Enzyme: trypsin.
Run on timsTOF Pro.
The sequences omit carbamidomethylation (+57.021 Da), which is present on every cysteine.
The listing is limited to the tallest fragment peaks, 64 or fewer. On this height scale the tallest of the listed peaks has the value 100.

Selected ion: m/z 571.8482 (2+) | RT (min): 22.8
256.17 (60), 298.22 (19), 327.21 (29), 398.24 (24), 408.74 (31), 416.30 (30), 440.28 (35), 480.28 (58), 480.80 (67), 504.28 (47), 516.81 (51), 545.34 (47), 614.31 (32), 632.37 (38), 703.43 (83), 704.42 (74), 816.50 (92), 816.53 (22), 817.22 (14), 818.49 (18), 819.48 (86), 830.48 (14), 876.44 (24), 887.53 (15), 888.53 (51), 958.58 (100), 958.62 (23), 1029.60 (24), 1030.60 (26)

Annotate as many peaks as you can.
| m/z | ion |
|---|---|
| 416.30 | y3 |
| 545.34 | y4 |
| 632.37 | y5 |
| 816.50 | y7 |
| 408.74 | y7++ |
| 887.53 | y8 |
| 958.58 | y9 |
| 1029.60 | y10 |
| 256.17 | b3 |
| 327.21 | b4 |
| 1030.60 | y10 isotope |

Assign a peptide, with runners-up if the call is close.
IAAALASEIRK (near certain, 99%)